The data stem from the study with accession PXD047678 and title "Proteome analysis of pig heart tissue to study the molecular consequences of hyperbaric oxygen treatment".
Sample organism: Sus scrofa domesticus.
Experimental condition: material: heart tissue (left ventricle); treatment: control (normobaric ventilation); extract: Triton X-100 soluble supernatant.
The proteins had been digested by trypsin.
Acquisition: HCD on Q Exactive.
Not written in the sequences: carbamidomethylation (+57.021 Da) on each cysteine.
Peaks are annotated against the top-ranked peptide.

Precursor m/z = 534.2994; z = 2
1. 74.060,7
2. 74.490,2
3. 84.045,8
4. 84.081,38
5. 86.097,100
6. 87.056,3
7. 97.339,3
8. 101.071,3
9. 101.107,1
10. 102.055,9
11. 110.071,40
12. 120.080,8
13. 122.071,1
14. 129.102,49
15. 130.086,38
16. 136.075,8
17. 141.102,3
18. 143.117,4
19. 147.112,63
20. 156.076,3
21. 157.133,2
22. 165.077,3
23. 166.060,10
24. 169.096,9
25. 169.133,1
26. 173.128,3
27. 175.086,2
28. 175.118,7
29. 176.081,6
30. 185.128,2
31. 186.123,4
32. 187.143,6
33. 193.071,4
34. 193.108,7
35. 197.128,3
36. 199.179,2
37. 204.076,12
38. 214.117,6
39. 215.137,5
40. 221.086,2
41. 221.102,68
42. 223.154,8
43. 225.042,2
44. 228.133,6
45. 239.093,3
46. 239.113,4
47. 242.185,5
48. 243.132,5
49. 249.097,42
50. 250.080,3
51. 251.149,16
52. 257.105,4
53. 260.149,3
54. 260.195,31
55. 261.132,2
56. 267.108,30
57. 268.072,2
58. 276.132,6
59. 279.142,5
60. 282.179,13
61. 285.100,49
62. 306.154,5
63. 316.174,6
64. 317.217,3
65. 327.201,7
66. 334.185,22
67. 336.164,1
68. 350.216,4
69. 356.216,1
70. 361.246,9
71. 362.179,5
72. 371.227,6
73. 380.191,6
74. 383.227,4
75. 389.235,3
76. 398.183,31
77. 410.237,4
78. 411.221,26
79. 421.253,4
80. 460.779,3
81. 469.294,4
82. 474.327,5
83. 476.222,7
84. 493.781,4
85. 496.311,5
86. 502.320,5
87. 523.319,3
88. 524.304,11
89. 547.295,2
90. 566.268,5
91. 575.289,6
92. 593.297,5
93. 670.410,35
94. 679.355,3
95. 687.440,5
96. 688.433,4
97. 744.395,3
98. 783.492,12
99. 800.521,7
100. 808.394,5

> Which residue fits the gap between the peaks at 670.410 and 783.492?
The distance between the peaks is 113.082, which fits the residue mass of leucine or isoleucine (L/I), 113.084.

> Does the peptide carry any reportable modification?
Yes. Modification(s): oxidation on M1.

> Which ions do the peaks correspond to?
L/I immonium 86.097
b(2)-CH4SO 221.102
y(1) 147.112
y(1)-H2O 129.102
b(2) 285.100
H immonium 110.071
K-NH3 immonium 84.081
y(1)-NH3 130.086
y(6) 670.410
b(3) 398.183
y(2) 260.195
int PALE 411.221
b(3)-CH4SO 334.185
int HL 251.149
int LPA 282.179
y(7) 783.492
int PALEI 524.304
int PA 169.096
E immonium 102.055
int HL-CO 223.154
E-H2O immonium 84.045
y(3)-H2O 371.227
int LE 243.132
b(7) 808.394
y(2)-H2O 242.185
int LE-CO 215.137
y(4) 502.320
b(5) 566.268
a(2) 257.105
b(4)-H2O++ 239.113
b(6) 679.355
y(3) 389.235
int PA-CO 141.102
b(7)-CH4SO 744.395
y(8)++ 460.779
int AL 185.128
int AL-CO 157.133
K immonium 101.107
int LEI 356.216

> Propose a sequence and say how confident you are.
M(+15.99)HLPALEIK
Estimated confidence: 99%
Not ruled out: none

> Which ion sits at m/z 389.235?
mz=389.235; ion=y(3); description=the last 3 residues (EIK), charge 1+

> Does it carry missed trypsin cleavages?
There are none.

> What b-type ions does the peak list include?
b2, b3, b5, b6 and b7.

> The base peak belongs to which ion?
The peak at m/z 86.097 comes from L/I immonium, that is, the immonium ion of leucine or isoleucine.